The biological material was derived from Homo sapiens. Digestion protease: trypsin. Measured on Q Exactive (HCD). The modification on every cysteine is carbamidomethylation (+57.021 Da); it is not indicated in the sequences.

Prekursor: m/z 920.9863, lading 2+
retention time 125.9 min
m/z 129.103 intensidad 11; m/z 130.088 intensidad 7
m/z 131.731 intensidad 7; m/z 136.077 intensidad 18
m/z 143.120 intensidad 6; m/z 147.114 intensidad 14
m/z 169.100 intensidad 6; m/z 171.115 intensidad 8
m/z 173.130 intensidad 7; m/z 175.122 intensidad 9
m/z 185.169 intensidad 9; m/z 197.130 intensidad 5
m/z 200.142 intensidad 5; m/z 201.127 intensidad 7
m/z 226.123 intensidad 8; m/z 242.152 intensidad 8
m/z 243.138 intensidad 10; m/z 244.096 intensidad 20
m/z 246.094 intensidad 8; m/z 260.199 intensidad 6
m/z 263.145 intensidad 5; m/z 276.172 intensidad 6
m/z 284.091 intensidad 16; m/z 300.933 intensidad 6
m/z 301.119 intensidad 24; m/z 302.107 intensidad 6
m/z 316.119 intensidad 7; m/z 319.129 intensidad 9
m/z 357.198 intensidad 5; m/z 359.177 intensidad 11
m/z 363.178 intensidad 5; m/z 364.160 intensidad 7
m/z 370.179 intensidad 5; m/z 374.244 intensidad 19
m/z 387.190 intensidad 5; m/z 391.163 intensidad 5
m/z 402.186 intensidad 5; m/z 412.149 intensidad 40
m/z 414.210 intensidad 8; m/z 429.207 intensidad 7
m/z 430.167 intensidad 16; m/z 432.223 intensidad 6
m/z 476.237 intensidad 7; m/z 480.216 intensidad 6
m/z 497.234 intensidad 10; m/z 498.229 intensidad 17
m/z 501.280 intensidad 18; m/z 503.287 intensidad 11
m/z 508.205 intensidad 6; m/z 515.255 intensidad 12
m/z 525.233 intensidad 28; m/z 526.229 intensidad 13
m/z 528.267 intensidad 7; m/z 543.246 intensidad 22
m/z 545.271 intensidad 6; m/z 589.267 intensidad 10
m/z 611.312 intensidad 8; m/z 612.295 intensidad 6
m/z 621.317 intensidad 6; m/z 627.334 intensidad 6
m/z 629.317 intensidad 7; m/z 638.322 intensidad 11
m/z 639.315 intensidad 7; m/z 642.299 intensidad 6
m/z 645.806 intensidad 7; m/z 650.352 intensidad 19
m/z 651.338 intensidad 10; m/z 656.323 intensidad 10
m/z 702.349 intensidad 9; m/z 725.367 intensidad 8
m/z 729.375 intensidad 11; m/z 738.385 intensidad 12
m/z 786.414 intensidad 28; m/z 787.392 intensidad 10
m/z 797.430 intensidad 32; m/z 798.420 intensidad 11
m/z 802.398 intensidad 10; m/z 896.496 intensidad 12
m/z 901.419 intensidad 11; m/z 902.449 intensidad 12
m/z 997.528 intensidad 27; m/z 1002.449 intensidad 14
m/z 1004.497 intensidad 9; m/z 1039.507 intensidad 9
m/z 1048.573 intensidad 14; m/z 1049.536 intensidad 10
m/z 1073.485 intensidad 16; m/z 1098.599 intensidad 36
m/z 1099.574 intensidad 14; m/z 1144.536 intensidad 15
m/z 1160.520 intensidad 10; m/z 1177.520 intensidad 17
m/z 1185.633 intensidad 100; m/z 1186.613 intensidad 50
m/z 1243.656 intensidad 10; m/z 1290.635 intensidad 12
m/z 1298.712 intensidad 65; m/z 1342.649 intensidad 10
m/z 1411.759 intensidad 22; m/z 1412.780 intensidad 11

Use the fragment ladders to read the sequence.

With m/z 920.9863 and charge 2+, the precursor has a neutral mass of 1839.958 Da.

Stepping through the y ions from the C-terminus, beginning from water plus a proton (19.018):
y1 147.114: +128.096 = K
y2 260.199: +113.085 = L/I
y3 374.244: +114.045 = N
y4 503.287: +129.043 = E
y5 650.352: +147.065 = F
y6 797.430: +147.078 = F
y7 896.496: +99.066 = V
y9 1098.599: +202.103 = possibly T + T
y10 1185.633: +87.034 = S
y11 1298.712: +113.079 = L/I
What is left from the last y ion to MH+: 542.25 = a gap that this step does not resolve

The b ions, taken from the N-terminus, build up from a proton (1.007):
b ion 302.107: +301.100 = a gap (could be D + W, in either order)
b ion 430.167: +128.060 = Q
b ion 543.246: +113.079 = L/I
b ion 656.323: +113.077 = L/I

Partial sequence: <301.100>QLLS<202.103>VFFENLK. I and L are not distinguished.

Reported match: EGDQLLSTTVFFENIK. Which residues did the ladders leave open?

301.100 = EGD (calculated 301.091)
202.103 = TT (calculated 202.095)
Peptide mass: 1839.925 Da (calculated).

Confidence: 99%
Peak assignments: 147.11 y1 | 260.20 y2 | 374.24 y3 | 503.29 y4 | 650.35 y5 | 797.43 y6 | 896.50 y7 | 1098.60 y9 | 1185.63 y10 | 1298.71 y11 | 302.11 b3 | 430.17 b4 | 543.25 b5 | 656.32 b6 | 129.10 y1-H2O | 130.09 y1-NH3 | 284.09 b3-H2O | 412.15 b4-H2O | 525.23 b5-H2O | 638.32 b6-H2O | 639.32 b6-NH3 | 515.26 a5 | 301.12 internal GDQ | 391.16 internal FEN